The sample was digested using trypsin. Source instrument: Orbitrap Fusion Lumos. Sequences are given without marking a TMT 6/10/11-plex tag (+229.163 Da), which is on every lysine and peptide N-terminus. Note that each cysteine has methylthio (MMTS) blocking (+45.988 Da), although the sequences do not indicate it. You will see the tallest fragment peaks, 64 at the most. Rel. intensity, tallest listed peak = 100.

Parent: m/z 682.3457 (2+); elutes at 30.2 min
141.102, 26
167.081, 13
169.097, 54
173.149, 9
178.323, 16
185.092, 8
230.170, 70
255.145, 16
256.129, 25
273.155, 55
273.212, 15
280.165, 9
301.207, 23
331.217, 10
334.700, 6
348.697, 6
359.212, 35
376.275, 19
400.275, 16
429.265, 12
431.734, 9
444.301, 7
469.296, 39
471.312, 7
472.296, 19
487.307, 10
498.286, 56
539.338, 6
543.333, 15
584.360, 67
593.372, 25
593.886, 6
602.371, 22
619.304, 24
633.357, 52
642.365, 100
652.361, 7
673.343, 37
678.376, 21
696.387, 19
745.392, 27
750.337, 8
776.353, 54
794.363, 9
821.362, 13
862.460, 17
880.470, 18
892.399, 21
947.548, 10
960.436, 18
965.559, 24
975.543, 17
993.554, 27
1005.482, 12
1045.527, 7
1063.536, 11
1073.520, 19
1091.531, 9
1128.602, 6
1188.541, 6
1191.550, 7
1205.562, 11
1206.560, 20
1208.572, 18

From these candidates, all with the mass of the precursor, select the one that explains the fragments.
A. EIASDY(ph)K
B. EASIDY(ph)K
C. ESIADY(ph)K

EIASDY(ph)K, listed as A. Number of matched b and y ions: 9 for A, 5 for B and 5 for C.

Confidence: 0.99
Fragment matches:
- intact tag, 230.170
- a1, 331.217
- b1, 359.212
- y1, 376.275
- a2, 444.301
- b2, 472.296
- b3, 543.333
- y2, 619.304
- prec-H3PO4++, 633.357
- prec-H2O++, 673.343
- b5, 745.392
- y4, 821.362
- y5, 892.399
- y6, 1005.482